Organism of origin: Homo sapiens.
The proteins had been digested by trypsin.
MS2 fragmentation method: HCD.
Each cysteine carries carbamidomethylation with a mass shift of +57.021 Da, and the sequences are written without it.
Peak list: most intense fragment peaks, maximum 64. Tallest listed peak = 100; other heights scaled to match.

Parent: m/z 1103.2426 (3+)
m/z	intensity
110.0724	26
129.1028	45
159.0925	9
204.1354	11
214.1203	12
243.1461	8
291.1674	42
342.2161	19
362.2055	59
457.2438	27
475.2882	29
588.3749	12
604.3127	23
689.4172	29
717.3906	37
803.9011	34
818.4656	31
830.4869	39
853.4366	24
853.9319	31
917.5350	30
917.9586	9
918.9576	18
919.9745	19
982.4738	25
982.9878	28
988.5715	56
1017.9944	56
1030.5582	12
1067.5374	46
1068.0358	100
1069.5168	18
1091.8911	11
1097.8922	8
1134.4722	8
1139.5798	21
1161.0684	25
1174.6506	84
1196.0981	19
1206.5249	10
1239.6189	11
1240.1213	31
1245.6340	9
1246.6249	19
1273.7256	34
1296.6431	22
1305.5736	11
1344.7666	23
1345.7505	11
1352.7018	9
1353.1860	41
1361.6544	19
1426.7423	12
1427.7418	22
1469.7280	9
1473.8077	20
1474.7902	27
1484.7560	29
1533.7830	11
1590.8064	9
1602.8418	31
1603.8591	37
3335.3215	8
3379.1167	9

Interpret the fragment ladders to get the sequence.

Given a precursor m/z of 1103.2426 and a charge of 3+, the neutral mass equals 3306.706 Da.

y ladder (C-terminus first), start = water + proton (19.018):
y2 204.1354: +185.1176 = a gap that fits G + K (order open)
y3 291.1674: +87.0320 = S
y4 362.2055: +71.0381 = A
y5 475.2882: +113.0827 = L/I
y6 588.3749: +113.0867 = L/I
y7 689.4172: +101.0423 = T
y8 818.4656: +129.0484 = E
y9 917.5350: +99.0694 = V
y10 988.5715: +71.0365 = A
y11 1174.6506: +186.0791 = W
y12 1273.7256: +99.0750 = V
y13 1344.7666: +71.0410 = A
y14 1473.8077: +129.0411 = E
y15 1602.8418: +129.0341 = E
Taking the last y ion from MH+ leaves 1704.87 = a gap, not read here

b series | from N-terminus | start H+ (1.007):
b2 243.1461: +242.1388 = a gap that fits E + L/I, or K + N (order open)
b3 342.2161: +99.0700 = V
b4 457.2438: +115.0277 = D
b5 604.3127: +147.0689 = F
b6 717.3906: +113.0779 = L/I
b7 830.4869: +113.0963 = L/I
b9 1030.5582: +200.0713 = a gap that fits A + E (order open)
b 1469.7280: +439.1698 = a gap, not read here

Given the precursor mass, the b ion at 1469.7280 and the y ion at 1602.8418 break bonds that are 236.15 apart: a gap, not read here

Sequence with mass gaps: [242.1388]VDFLL[200.0713][439.1698][236.15]EEAVWAVETLLAS[185.1176]. I and L are not distinguished.

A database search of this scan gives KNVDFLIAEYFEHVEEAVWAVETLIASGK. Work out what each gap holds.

242.1388 = KN (calculated 242.138)
200.0713 = AE (calculated 200.080)
439.1698 = YFE (calculated 439.174)
236.15 = HV (calculated 236.127)
185.1176 = GK (calculated 185.116)
Whole peptide: calculated 3306.681 Da, measured 3306.706.

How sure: 0.99
Labelled peaks:
204.1354 → y2+
291.1674 → y3+
362.2055 → y4+
475.2882 → y5+
588.3749 → y6+
689.4172 → y7+
818.4656 → y8+
917.5350 → y9+
988.5715 → y10+
1174.6506 → y11+
1273.7256 → y12+
1344.7666 → y13+
1473.8077 → y14+
1602.8418 → y15+
1139.5798 → y20++
1239.6189 → y22++
1352.7018 → y24++
243.1461 → b2+
342.2161 → b3+
457.2438 → b4+
604.3127 → b5+
717.3906 → b6+
830.4869 → b7+
1030.5582 → b9+
1469.7280 → b12+
803.9011 → b13++
853.4366 → b14++
917.9586 → b15++
982.4738 → b16++
1017.9944 → b17++
1067.5374 → b18++
1196.0981 → b20++
1245.6340 → b21++
129.1028 → y1-H2O+
214.1203 → NV internal
110.0724 → H immonium
159.0925 → W immonium
853.9319 → b14++ isotope
1068.0358 → b18++ isotope
1240.1213 → y22++ isotope